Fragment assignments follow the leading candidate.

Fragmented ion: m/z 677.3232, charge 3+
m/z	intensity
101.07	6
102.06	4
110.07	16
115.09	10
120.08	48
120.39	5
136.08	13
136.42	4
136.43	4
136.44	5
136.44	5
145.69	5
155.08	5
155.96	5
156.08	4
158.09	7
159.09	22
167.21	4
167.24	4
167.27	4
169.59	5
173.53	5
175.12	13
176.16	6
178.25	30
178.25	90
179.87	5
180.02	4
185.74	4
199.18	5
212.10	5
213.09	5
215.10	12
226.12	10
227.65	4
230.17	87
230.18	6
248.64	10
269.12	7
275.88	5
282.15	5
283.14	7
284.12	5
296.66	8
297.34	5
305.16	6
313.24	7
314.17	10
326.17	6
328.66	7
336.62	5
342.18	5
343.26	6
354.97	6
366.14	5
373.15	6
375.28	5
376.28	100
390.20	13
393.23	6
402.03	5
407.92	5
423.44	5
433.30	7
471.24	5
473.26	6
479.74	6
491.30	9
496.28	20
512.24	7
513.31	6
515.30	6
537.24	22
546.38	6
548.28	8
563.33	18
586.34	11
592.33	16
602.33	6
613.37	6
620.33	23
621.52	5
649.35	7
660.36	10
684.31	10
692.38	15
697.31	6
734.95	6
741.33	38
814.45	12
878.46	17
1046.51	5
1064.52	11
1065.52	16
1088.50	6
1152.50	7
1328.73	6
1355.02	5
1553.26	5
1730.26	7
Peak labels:
- y1 +R, 175.12
- y3 +AF, 393.23
- y5 +GI, 563.33
- y6 +E, 692.38
- y7 +W, 878.46
- y9 +GE, 1064.52
- b1 +[TMT6plex]-C[Carbamidomethyl], 390.20
- b2 +M[Oxidation], 537.24
- b3 +F, 684.31
- b4 +G, 741.33
- b8, 1152.50
- y1-NH3, 158.09
- y2-NH3, 305.16
- y9-H2O, 1046.51
- b8-CH4SO, 1088.50
- int. GPQ, 283.14
- int. GEW, 373.15
- Imm-Q, 101.07
- Imm-E, 102.06
- Imm-F, 120.08
- Imm-W, 159.09
- tag ion, 230.17
Peptide call: [TMT6plex]-C[Carbamidomethyl]M[Oxidation]FGPQGEWEGIAFR
Certainty: 0.99
PTMs: a TMT 6/10/11-plex tag on the N-terminus, carbamidomethylation on C1 and oxidation on M2
Chemical formula: C88[13C]4H133N22[15N]O25S2
Theoretical neutral mass: 2028.9389 Da
Precursor error: +4.4 ppm
Share of listed intensity explained: 33%
Bonds covered: 10 of 14
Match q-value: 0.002
From protein: Single-stranded-DNA-specific exonuclease RecJ (Dhaf_3611, B8FQU1)
Position in protein: 513-527
Measured neutral mass: 2028.948 Da

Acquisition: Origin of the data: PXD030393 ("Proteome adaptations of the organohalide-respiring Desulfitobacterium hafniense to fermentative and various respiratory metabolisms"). This sample is of Desulfitobacterium hafniense DCB-2 origin. Recorded for this sample: strain: DCB-2; material: cells; extract: OFF-Gel peptide fraction; fraction: 02. The peptides result from digestion with trypsin. Fragmentation was carried out by HCD, with Orbitrap Fusion Lumos as the instrument.